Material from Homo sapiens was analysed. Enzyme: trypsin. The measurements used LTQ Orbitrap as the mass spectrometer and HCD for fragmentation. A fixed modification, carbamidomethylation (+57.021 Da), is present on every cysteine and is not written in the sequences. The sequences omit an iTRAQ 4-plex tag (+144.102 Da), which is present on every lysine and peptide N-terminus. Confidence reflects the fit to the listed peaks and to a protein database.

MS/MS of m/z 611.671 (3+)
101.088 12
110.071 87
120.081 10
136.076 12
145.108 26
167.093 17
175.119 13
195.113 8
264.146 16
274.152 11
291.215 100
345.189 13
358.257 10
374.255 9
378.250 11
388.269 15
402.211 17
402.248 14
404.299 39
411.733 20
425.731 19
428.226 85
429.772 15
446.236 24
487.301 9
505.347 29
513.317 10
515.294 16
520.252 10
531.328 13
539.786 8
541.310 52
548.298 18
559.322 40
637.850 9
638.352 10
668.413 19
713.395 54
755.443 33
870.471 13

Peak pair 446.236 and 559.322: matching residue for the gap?
That is a gap of 113.086, so it matches leucine or isoleucine (L/I) (residue mass 113.084).

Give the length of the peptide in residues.
14 residues long.

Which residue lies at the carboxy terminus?
K, lysine.

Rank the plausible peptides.
EATIPGHLN(+0.98)SYTIK
Estimated probability: 99%

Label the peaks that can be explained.
110.071 immonium H; 136.076 immonium Y; 145.108 cleaved tag; 274.152 b1; 291.215 y1; 345.189 b2; 404.299 y2; 425.731 b7^2+; 428.226 b3-H2O; 446.236 b3; 505.347 y3; 520.252 int(PGHLN(+0.98)); 531.328 a4; 539.786 b9^2+; 541.310 b4-H2O; 559.322 b4; 637.850 y10^2+; 638.352 y10^2+ isotope; 668.413 y4; 713.395 b6; 755.443 y5; 870.471 y6

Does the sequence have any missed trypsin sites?
None were missed.

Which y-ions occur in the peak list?
y1, y2, y3, y4, y5, y6 and y10.